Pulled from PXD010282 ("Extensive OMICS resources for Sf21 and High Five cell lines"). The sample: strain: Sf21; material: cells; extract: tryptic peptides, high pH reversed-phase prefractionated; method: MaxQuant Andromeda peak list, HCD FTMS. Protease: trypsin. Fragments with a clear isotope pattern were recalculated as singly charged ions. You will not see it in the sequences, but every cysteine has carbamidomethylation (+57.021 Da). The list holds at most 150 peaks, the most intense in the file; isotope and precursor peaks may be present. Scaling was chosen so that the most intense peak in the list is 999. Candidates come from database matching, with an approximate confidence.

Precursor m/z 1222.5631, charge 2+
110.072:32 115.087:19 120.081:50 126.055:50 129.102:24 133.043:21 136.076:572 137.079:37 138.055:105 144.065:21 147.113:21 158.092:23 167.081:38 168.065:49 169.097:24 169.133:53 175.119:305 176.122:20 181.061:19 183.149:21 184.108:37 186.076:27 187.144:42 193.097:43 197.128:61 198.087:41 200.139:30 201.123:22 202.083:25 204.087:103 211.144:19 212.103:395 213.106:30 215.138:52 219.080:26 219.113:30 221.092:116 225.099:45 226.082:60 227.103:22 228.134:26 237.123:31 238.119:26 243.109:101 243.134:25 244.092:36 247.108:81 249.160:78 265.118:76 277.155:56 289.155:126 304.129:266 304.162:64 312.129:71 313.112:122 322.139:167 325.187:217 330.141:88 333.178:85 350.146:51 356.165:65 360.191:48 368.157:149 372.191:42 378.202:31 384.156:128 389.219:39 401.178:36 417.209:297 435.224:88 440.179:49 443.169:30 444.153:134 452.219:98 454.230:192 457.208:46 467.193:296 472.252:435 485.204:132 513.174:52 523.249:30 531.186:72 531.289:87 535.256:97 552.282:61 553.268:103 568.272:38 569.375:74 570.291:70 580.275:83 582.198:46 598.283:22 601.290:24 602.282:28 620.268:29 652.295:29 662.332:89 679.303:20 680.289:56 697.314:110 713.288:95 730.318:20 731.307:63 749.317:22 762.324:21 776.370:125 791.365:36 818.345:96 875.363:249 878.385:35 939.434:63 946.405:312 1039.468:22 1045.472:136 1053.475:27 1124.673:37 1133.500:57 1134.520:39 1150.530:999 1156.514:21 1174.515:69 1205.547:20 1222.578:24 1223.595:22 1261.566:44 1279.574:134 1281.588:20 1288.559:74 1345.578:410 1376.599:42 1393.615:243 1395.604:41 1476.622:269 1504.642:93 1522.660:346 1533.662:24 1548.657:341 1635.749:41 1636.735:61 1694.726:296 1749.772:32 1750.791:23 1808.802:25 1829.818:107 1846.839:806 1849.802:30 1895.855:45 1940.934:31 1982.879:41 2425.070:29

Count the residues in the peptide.
It contains 20 residues.

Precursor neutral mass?
The neutral mass is 2443.112 Da, from (m/z − 1.00728) × 2.

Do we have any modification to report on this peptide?
None.

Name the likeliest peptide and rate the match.
YGYTLPNIENEPNYNMLNER 99%

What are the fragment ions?
175.119	y1
304.162	y2
531.289	y4
662.332	y5
776.370	y6
939.434	y7
1053.475	y8
1150.530	y9
1279.574	y10
1393.615	y11
697.314	y11(2+)
1522.660	y12
1635.749	y13
1749.772	y14
1846.839	y15
221.092	b2
384.156	b3
485.204	b4
598.283	b5
158.092	y1-NH3
401.178	y3-NH3
1133.500	y9-NH3
1261.566	y10-H2O
1376.599	y11-NH3
1504.642	y12-H2O
1829.818	y15-NH3
467.193	b4-H2O
580.275	b5-H2O
193.097	a2
457.208	a4
570.291	a5
183.149	int LP-CO
184.108	int PN-CO
187.144	int TL-CO
197.128	int TL-H2O
200.139	int NI-CO
211.144	int LP
212.103	int PN
215.138	int TL
226.082	int EN-H2O
227.103	int EP
228.134	int NI
237.123	int YT-CO
243.134	int IE
244.092	int EN
247.108	int YT-H2O
265.118	int YT
304.129	int GYT-H2O
322.139	int GYT
325.187	int LPN
360.191	int YTL-H2O
378.202	int YTL
435.224	int GYTL
454.230	int PNIE
568.272	int PNIEN
136.076	imm Y
137.079	imm Y isotope
176.122	y1 isotope
213.106	int PN isotope

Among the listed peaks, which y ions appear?
y1, y2, y4, y5, y6, y7, y8, y9, y10, y11, y12, y13, y14 and y15.